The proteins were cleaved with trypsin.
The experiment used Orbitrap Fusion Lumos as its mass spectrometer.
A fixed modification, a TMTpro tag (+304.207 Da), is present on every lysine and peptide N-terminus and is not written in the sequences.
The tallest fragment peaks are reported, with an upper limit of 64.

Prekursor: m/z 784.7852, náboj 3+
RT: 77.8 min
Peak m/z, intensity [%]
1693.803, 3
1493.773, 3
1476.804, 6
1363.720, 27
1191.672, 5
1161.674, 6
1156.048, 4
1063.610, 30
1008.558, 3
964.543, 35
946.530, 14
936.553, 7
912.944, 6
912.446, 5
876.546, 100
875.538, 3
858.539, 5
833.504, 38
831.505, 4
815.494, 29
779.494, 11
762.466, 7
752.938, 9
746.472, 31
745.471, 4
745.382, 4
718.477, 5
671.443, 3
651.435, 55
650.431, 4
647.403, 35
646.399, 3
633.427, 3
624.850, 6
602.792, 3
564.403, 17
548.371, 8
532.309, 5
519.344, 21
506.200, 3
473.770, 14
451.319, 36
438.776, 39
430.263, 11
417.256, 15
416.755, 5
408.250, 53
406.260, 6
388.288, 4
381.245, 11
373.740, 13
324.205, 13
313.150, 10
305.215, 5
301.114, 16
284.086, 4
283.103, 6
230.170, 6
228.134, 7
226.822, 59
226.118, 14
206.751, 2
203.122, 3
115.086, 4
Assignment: TIQVSMVQGDIPQSLK 0.99
Mods: only the fixed ones
Mass error: -1.8 ppm
Share of listed intensity explained: 70%
Bonds covered: 14 of 15
Neutral mass: 2351.334 Da
Residues the ladder does not order: G9-D10
Fragment ions:
226.12  PQ internal
228.13  QV internal
301.11  QGD internal
305.22  tag ion
313.15  PQS internal
381.25  y4-H2O++
406.26  b1
430.26  y5-NH3++
438.78  y5++
451.32  y1
519.34  b2
564.40  y2
633.43  y3-H2O
647.40  b3
651.44  y3
718.48  a4
746.47  b4
762.47  y4-NH3
779.49  y4
815.49  b5-H2O
833.50  b5
858.54  y5-H2O
876.55  y5
936.55  a6
946.53  b6-H2O
964.54  b6
1063.61  b7
1161.67  y8
1191.67  b8
1363.72  b10
1476.80  b11